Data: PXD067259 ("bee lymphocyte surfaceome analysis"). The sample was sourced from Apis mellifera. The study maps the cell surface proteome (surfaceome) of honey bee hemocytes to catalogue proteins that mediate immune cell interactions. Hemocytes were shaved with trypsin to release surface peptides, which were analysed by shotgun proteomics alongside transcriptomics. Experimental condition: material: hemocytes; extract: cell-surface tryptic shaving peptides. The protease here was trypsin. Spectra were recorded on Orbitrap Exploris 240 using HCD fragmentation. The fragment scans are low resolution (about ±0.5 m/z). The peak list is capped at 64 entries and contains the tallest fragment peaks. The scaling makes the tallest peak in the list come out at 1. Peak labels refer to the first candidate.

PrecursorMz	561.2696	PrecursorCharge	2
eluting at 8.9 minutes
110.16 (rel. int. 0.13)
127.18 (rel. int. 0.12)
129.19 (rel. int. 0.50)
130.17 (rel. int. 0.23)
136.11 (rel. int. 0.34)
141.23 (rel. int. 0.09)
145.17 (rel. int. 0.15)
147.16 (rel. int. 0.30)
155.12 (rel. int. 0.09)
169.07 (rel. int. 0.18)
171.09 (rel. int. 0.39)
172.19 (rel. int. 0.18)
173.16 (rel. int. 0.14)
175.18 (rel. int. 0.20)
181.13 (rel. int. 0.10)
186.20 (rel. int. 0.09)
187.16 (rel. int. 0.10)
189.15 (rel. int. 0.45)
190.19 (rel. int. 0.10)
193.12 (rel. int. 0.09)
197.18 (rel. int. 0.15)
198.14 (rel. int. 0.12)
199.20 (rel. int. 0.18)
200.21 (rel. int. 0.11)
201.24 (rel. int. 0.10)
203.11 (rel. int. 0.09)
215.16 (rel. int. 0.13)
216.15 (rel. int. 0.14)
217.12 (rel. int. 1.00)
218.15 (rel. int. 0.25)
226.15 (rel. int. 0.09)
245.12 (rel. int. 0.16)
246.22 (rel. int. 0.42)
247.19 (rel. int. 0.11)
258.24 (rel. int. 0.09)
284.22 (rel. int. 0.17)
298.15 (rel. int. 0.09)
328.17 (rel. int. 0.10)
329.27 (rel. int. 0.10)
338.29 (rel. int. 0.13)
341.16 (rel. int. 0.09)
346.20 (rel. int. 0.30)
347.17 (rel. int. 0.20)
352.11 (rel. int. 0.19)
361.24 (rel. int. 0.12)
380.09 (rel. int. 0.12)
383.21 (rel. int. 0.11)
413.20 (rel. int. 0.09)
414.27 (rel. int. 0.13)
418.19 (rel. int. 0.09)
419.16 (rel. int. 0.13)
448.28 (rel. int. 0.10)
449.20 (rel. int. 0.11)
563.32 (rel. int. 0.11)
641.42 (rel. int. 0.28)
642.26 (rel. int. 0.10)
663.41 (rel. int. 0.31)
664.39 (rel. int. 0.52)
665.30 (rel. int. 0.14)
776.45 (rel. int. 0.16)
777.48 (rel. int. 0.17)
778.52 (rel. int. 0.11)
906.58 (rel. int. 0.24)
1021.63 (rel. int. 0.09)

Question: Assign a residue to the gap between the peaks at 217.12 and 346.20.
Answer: The spacing comes out at 129.08. That corresponds to glutamate (E), residue mass 129.04.

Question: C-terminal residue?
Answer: It is lysine (K).

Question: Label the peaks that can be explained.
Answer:
  147.16 y1
  246.22 y2
  361.24 y3
  448.28 y4
  663.41 y6
  776.45 y7
  217.12 b2
  346.20 b3
  129.19 y1-H2O
  199.20 b2-H2O
  328.17 b3-H2O
  189.15 a2

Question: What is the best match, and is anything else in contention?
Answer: TDEITNSDVK (prob. 99%)

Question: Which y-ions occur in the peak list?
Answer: y1, y2, y3, y4, y6 and y7.

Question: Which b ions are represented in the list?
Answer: b2 and b3.

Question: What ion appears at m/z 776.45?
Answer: The peak at m/z 776.45 is assigned to y7, which represents the last 7 residues (ITNSDVK), charge 1+.